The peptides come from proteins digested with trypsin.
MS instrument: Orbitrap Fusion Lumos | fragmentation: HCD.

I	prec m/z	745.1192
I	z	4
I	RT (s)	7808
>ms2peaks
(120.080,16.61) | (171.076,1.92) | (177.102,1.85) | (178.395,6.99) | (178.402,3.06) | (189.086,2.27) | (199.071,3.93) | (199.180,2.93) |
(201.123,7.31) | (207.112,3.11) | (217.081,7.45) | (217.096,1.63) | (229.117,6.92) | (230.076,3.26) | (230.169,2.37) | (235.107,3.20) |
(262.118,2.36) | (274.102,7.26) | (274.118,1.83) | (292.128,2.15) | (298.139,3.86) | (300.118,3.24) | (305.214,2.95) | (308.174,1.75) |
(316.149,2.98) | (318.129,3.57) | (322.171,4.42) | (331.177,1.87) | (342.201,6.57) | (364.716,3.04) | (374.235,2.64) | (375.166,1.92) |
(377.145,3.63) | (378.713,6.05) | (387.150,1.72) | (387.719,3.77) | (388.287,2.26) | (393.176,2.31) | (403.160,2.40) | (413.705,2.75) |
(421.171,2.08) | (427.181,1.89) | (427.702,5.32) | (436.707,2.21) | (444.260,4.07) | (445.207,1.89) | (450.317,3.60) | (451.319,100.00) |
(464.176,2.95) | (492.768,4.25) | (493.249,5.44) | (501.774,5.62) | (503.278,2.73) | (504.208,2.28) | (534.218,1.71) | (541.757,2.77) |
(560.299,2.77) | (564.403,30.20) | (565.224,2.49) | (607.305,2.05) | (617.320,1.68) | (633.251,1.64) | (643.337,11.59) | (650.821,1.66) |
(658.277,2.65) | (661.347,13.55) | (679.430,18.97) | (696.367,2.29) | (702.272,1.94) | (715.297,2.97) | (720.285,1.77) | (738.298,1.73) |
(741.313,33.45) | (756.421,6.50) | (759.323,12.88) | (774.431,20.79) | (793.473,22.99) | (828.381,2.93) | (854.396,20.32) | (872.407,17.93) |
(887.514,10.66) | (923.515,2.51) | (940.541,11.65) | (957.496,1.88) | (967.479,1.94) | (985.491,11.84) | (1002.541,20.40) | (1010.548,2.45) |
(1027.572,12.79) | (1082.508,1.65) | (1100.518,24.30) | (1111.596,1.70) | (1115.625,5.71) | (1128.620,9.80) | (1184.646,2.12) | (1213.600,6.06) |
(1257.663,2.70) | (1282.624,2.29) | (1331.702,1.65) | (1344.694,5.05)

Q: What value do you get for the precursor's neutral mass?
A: Using (m/z − 1.00728) × 4, the mass is 2976.448 Da.

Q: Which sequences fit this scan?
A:
1) [+304.2071]-S[+79.9663]EGTLIDLSEGFSETSFNDIK[+304.2071] | almost certain, 99%

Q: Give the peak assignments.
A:
120.080: immonium F
171.076: int(TS-H2O)
189.086: int(TS)
199.071: int(SE-H2O)
201.123: int(LS)
207.112: int(FS-CO)
217.081: int(SE)
217.096: int(FS-H2O)
229.117: int(ID)
230.076: int(ND)
235.107: int(FS)
262.118: int(FN)
274.102: int(SEG)
274.118: int(GFS-H2O)
292.128: int(GFS)
298.139: int(DLS-H2O)
300.118: int(SET-H2O)
305.214: cleaved tag
316.149: int(DLS)
318.129: int(SET)
342.201: int(LID)
377.145: int(FND)
421.171: int(SEGF)
451.319: y1
464.176: int(SFND)
503.278: b2-H3PO4
560.299: b3-H3PO4
564.403: y2
658.277: b3
661.347: b4-H3PO4
679.430: y3
741.313: b4-H2O
759.323: b4
774.431: b5-H3PO4
793.473: y4
854.396: b5-H2O
872.407: b5
887.514: b6-H3PO4
923.515: y5-NH3
940.541: y5
957.496: a6
967.479: b6-H2O
985.491: b6
1002.541: b7-H3PO4
1010.548: y6-NH3
1027.572: y6
1082.508: b7-H2O
1100.518: b7
1111.596: y7-NH3
1115.625: b8-H3PO4
1128.620: y7
1213.600: b8
1257.663: y8
1282.624: b9-H2O
1331.702: b10-H3PO4
1344.694: y9

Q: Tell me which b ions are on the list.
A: b3, b4, b5, b6, b7 and b8.